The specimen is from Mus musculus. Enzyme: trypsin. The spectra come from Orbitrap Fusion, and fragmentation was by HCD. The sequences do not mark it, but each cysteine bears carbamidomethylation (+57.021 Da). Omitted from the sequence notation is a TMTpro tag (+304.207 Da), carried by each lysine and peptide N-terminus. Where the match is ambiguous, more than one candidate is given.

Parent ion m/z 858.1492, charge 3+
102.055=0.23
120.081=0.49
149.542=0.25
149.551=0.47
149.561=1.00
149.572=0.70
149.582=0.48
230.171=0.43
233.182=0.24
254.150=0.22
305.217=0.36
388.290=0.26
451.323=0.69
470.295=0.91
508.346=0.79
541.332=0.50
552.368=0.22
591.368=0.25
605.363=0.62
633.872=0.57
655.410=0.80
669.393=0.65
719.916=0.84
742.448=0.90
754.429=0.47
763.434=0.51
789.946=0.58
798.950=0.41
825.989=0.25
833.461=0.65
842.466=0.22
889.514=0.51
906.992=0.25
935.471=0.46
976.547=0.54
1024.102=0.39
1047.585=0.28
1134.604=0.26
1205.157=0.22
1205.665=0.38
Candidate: KSDAAQGATSASFSFGK
Est. probability: 99%
Modified residues: only the fixed ones; Monoisotopic mass: 2571.4115 Da; Source protein: Nuclear pore complex protein Nup50 (Nup50, Q9JIH2); Protein positions: 257-273; Protein's organism: Mus musculus; Residues the ladder does not order: K1-D3
Assigned peaks:
102.055=0.23 ?
120.081=0.49 immonium F
149.542=0.25 ?
149.551=0.47 ?
149.561=1.00 ?
149.572=0.70 ?
149.582=0.48 ?
230.171=0.43 ?
233.182=0.24 ?
254.150=0.22 ?
305.217=0.36 tag ion
388.290=0.26 ?
451.323=0.69 y1
470.295=0.91 b3++
508.346=0.79 y2
541.332=0.50 b5++
552.368=0.22 ?
591.368=0.25 ?
605.363=0.62 b6++
633.872=0.57 b7++
655.410=0.80 y3
669.393=0.65 b8++
719.916=0.84 b9++
742.448=0.90 y4
754.429=0.47 b10-H2O++
763.434=0.51 b10++
789.946=0.58 b11-H2O++
798.950=0.41 b11++
825.989=0.25 ?
833.461=0.65 b12-H2O++
842.466=0.22 b12++
889.514=0.51 y5
906.992=0.25 b13-H2O++
935.471=0.46 ?
976.547=0.54 y6
1024.102=0.39 ?
1047.585=0.28 y7
1134.604=0.26 ?
1205.157=0.22 ?
1205.665=0.38 ?